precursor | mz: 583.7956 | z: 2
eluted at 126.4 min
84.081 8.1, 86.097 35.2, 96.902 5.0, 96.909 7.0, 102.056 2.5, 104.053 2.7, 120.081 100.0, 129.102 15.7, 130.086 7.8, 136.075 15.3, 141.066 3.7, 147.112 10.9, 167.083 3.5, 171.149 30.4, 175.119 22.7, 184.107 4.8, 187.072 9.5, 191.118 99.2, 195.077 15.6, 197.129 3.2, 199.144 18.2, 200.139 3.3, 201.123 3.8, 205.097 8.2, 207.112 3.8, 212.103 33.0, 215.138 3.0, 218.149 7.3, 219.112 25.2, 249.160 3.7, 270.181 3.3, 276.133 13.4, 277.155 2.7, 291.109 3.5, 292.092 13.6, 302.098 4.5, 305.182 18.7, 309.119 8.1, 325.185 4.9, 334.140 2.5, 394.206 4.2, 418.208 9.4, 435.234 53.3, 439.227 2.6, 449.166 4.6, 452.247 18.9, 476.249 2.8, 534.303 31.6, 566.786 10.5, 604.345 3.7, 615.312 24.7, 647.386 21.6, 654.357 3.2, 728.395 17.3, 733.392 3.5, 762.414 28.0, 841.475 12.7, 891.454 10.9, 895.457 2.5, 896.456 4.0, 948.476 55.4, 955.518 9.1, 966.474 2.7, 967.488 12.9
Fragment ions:
| m/z | ion |
|---|---|
| 175.119 | y1 |
| 435.234 | y3 |
| 534.303 | y4 |
| 647.386 | y5 |
| 762.414 | y6 |
| 891.454 | y7 |
| 948.476 | y8 |
| 219.112 | b2 |
| 276.133 | b3 |
| 418.208 | y3-NH3 |
| 191.118 | a2 |
| 187.072 | internal GE |
| 197.129 | internal VP |
| 205.097 | internal FG |
| 302.098 | internal GED |
| 334.140 | internal FGE |
| 449.166 | internal FGED |
| 86.097 | Imm-L/I |
| 102.056 | Imm-E |
| 120.081 | Imm-F |
| 136.075 | Imm-Y |
Top hit: AFGEDIVPYR (prob. 99%)
Modifications: none; Theoretical neutral mass: 1165.5768 Da; Mass error: -0.1 ppm; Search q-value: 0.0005; Peptide ends: one end was not made by the enzyme

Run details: Organism of origin: Phormidium sp. OSCR. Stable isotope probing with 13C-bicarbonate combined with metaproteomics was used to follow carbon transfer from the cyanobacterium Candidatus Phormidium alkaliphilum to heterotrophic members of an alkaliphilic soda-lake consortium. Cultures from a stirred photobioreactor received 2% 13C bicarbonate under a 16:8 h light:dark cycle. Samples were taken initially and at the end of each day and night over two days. Recorded for this sample: material: cell pellet; treatment: 13C-bicarbonate (2% 13C); setting: stirred photobioreactor, 16:8 h light:dark. The protease used was trypsin. Acquired on Q Exactive with HCD.